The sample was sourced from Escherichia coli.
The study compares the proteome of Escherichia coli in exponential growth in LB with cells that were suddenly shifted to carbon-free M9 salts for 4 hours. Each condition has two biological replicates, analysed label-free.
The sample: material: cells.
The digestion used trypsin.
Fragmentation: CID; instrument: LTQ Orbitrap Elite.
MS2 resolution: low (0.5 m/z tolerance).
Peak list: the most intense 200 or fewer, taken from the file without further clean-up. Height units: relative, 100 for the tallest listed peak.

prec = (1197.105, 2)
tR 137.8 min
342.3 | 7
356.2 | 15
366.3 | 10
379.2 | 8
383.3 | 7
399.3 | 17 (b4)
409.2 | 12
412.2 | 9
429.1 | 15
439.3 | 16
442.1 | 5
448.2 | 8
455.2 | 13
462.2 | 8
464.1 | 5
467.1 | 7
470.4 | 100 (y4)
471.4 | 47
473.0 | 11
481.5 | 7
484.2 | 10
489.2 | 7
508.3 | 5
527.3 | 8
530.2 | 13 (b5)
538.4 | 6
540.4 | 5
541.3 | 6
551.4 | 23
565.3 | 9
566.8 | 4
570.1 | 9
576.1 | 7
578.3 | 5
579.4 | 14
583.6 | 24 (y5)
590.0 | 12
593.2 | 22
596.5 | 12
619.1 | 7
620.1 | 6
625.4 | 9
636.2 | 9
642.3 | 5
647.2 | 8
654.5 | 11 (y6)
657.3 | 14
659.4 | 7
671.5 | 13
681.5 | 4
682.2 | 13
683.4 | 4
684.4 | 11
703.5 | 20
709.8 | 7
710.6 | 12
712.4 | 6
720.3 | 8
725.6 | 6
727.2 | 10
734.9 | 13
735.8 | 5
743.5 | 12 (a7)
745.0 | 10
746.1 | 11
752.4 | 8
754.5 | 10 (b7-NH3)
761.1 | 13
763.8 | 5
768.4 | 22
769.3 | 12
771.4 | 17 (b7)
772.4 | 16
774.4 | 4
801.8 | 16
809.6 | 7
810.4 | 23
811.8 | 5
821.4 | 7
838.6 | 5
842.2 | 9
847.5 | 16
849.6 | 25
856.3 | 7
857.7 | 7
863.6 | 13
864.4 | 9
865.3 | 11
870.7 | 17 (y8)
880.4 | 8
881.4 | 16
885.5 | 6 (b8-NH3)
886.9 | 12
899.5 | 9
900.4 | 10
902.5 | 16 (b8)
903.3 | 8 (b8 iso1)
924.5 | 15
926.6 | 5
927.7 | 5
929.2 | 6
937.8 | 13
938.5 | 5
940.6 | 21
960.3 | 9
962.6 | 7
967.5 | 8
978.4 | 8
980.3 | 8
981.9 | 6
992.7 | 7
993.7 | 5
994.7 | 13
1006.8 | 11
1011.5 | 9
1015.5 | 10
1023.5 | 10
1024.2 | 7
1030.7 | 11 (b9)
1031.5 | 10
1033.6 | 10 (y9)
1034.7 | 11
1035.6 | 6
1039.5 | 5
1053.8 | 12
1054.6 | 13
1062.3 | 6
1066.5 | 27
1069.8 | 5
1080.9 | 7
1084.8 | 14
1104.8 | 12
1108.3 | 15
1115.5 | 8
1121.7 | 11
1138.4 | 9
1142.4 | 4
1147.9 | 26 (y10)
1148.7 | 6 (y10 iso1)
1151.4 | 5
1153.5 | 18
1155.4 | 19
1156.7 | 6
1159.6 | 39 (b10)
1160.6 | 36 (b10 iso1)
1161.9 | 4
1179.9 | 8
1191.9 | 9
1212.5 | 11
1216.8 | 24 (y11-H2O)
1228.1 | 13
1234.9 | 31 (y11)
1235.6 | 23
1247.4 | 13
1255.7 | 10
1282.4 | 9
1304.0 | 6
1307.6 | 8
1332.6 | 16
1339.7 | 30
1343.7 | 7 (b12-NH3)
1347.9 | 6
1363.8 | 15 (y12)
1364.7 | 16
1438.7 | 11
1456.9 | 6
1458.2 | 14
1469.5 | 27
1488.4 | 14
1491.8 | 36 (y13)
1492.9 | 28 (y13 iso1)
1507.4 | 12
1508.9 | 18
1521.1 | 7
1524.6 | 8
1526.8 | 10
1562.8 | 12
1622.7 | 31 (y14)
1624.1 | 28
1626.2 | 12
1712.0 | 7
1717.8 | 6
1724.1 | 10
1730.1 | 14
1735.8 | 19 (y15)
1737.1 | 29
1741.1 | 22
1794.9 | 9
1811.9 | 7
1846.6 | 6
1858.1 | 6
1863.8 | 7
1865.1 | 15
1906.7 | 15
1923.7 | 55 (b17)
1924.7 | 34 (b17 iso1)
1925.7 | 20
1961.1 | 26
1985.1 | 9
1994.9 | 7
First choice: AQQAMQLMQESNYTDALPLLK, very strong
Mods: none; Chemical formula: C103H169N27O34S2; Matched intensity: 26%; Protein match: Chaperedoxin (cnoX, P77395); Location: 118-138